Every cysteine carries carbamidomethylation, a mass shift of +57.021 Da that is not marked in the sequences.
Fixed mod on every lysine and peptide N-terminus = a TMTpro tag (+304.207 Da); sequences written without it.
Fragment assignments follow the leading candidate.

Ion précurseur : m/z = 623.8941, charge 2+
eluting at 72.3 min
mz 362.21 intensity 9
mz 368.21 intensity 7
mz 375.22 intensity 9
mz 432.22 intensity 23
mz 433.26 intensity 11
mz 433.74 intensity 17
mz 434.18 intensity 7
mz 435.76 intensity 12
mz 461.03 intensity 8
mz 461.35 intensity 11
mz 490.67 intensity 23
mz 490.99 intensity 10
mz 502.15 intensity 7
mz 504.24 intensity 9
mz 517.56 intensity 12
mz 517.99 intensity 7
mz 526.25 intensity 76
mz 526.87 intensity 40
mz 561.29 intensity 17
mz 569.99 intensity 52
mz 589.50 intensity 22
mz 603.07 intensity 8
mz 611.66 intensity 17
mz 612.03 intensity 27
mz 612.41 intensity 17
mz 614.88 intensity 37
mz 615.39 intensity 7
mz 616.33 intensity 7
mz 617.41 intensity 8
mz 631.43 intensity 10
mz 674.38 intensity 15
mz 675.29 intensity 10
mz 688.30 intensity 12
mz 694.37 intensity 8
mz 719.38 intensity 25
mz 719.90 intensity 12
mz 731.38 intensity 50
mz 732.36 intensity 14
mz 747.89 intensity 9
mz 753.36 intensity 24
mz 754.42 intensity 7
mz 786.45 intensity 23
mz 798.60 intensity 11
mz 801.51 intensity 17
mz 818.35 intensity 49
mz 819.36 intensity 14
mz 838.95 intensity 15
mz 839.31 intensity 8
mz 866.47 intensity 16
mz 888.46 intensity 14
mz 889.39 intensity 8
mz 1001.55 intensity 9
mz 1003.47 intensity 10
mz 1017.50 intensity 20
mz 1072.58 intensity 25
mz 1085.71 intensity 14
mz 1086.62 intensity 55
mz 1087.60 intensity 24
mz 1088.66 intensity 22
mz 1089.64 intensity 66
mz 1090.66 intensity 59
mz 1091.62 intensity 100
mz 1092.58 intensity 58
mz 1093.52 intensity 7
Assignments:
| m/z | ion |
|---|---|
| 616.33 | y6 |
| 786.45 | y8 +GL |
| 362.21 | b1 +G |
| 461.35 | b2 +V |
| 631.43 | b4 +GL |
| 688.30 | b5 +G |
| 801.51 | b6 +L |
| 888.46 | b7 +S |
| 1001.55 | b8 +I |
| 1072.58 | b9 +A |
| 614.88 | precursor-H2O^2+ |
| 889.39 | b7 iso1 |
Rank 1: GVGLGLSIAR 90%
Modifications: only the fixed ones | Calculated monoisotopic mass: 1245.7730 Da | Precursor error: +0.5 ppm | Explained intensity: 13% | Bonds covered: 8 of 9 | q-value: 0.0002

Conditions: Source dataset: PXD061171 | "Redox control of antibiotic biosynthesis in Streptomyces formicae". Source organism: Streptomyces formicae. Sample conditions: material: whole-cell biomass; medium: SFM agar; time: 5 days growth. Protease used: trypsin. The peptide ions were fragmented by CID; the mass spectrometer was Orbitrap Eclipse. Fragment tolerance: 0.5 m/z.